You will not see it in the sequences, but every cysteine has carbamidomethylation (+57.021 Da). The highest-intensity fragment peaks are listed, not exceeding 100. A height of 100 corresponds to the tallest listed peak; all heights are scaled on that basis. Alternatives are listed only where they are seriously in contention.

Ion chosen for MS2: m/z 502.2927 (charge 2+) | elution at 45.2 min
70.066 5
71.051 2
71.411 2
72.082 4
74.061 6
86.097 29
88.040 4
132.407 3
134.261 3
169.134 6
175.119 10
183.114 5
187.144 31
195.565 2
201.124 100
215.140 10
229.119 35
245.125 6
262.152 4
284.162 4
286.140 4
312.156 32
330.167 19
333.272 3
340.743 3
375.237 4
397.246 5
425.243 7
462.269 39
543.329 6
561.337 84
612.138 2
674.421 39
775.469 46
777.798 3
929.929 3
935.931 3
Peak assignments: 72.08: imm V | 74.06: imm T | 86.10: imm L/I | 88.04: a1 | 175.12: y1 | 187.14: internal-LT-CO | 201.12: a2 | 215.14: internal-LT | 229.12: b2 | 245.13: y2-NH3 | 262.15: y2 | 312.16: b3-H2O | 330.17: b3 | 375.24: y3 | 425.24: b4-H2O | 462.27: y4 | 543.33: y5-H2O | 561.34: y5 | 674.42: y6 | 775.47: y7
Sequence: DLTIVSLSR [99%]
Mods: none | Calculated monoisotopic mass: 1002.5710 Da | Mass error: -0.1 ppm | Share of listed intensity explained: 90% | Residues the ladder does not order: D1-L2

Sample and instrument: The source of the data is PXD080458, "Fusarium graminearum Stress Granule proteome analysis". Sample origin: Fusarium graminearum. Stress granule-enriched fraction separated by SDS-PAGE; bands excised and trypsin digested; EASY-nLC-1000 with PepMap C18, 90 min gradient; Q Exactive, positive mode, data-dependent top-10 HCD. Proteolysis was carried out with trypsin. The data come from Q Exactive.